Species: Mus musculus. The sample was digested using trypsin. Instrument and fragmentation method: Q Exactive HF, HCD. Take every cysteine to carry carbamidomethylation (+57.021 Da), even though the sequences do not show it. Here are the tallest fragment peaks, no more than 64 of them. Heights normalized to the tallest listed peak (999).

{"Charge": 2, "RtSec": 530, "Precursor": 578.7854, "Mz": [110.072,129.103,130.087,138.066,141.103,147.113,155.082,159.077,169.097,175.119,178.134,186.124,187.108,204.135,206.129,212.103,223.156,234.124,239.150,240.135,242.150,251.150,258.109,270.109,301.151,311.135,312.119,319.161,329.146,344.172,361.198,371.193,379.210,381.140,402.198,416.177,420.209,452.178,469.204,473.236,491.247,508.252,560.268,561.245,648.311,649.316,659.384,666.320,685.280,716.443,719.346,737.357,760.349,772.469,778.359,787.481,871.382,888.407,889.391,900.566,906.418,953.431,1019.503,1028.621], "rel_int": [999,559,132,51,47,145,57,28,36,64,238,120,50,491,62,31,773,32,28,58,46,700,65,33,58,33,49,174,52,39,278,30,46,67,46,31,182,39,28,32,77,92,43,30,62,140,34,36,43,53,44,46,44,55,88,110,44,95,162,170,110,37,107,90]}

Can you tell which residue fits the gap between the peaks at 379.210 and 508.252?
Measured gap 129.042 versus residue mass 129.043: a match to glutamate (E).

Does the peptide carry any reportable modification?
No modifications to list.

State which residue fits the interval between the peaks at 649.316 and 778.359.
They sit 129.043 apart, and that matches glutamate (E) (residue mass 129.043).

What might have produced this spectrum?
HLQEASATDGK (confidence 0.99)

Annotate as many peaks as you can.
ion	m/z
y(1)	147.113
y(2)	204.135
y(3)	319.161
y(4)	420.209
y(5)	491.247
y(7)	649.316
y(8)	778.359
y(9)	906.418
y(10)	1019.503
b(2)	251.150
b(3)	379.210
b(4)	508.252
b(6)	666.320
b(7)	737.357
b(9)	953.431
y(1)-H2O	129.103
y(1)-NH3	130.087
y(2)-H2O	186.124
y(2)-NH3	187.108
y(3)-H2O	301.151
y(4)-H2O	402.198
y(5)-H2O	473.236
y(6)-H2O	560.268
y(8)-H2O	760.349
y(9)-H2O	888.407
y(9)-NH3	889.391
b(3)-H2O	361.198
b(6)-H2O	648.311
b(7)-H2O	719.346
a(2)	223.156
int. AS	159.077
int. LQ	242.150
int. QE	258.109
int. QEA-H2O	311.135
int. QEA	329.146
int. LQE	371.193
int. QEAS	416.177
imm. H	110.072

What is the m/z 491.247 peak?
Assignment for m/z 491.247: y(5), i.e. the last 5 residues (ATDGK), charge 1+.

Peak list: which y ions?
y1, y2, y3, y4, y5, y7, y8, y9 and y10.

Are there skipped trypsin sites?
No.